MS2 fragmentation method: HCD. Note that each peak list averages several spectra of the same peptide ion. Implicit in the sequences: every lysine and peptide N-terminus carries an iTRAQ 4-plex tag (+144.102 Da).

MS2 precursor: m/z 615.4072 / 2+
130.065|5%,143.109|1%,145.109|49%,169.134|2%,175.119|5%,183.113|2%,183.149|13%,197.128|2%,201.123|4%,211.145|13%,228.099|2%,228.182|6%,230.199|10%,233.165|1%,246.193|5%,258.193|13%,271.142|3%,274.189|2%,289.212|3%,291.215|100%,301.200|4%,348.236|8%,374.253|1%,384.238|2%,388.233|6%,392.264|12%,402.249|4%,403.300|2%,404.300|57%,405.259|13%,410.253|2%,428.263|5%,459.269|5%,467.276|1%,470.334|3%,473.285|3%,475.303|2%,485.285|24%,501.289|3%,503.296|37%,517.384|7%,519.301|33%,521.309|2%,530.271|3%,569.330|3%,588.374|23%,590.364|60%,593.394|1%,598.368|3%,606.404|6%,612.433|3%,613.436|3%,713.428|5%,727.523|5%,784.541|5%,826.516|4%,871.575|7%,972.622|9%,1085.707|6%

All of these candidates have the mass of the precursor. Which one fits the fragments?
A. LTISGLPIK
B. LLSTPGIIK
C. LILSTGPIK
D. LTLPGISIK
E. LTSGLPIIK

E

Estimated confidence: 99%
Ion assignments:
291.215: y1
404.300: y2
517.384: y3
727.523: y5
784.541: y6
871.575: y7
972.622: y8
258.193: b1
503.296: b4
713.428: b6
826.516: b7
274.189: y1-NH3
428.263: b3-H2O
485.285: b4-H2O
598.368: b5-H2O
230.199: a1
475.303: a4
606.404: p-H2O++
183.149: internal LP-CO
211.145: internal LP
145.109: intact tag